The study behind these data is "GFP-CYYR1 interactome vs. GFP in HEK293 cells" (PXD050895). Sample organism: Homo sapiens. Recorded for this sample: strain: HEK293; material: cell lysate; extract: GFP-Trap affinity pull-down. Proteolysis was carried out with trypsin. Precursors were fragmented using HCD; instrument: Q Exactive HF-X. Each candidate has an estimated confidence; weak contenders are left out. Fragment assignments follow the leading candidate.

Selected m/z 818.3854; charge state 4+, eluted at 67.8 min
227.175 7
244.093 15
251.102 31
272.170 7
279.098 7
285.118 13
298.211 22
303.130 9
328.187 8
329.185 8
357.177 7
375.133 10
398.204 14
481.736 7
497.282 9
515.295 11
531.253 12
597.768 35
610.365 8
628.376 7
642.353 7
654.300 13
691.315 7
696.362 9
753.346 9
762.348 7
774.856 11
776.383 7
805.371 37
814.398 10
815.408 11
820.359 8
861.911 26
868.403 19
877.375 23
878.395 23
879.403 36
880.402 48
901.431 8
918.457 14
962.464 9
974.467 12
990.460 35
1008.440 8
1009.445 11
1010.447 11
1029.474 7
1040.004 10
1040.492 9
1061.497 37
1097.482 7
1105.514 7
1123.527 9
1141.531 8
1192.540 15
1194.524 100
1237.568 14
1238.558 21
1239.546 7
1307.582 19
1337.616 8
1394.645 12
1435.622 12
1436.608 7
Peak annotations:
227.175	int(LL)
244.093	int(DQ)
251.102	a(2)
279.098	b(2)
285.118	int(SQS-H2O)
303.130	int(SQS)
357.177	int(DQL)
375.133	int(MDQ)
531.253	b(9)++
597.768	y(10)++
691.315	b(5)
696.362	y(5)
753.346	y(13)-NH3++
774.856	b(13)++
805.371	y(14)++
820.359	b(6)
861.911	y(15)++
868.403	y(7)
877.375	b(7)
918.457	y(16)++
962.464	a(8)
990.460	b(8)
1040.004	y(18)++
1061.497	b(9)
1097.482	y(9)
1105.514	y(19)++
1192.540	b(10)
1194.524	y(10)
1307.582	b(11)
1394.645	y(12)
1435.622	b(12)
Sequence: DYQQREGIAMDQLLSQSLPNDGDEKYEK
Match confidence: 0.99
Other possibilities: none
Elemental formula: C138H216N38O52S
Theoretical neutral mass: 3269.5147 Da
Mass error: -0.7 ppm
Matched intensity: 59%
Bonds covered: 16 of 27
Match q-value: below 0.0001
Taxon: Homo sapiens
Observed mass: 3269.512 Da
Order taken from the database: D1-Y2, Q3-R5, S15-Q16, S17-L18, N20-D21, G22-D23, E24-K28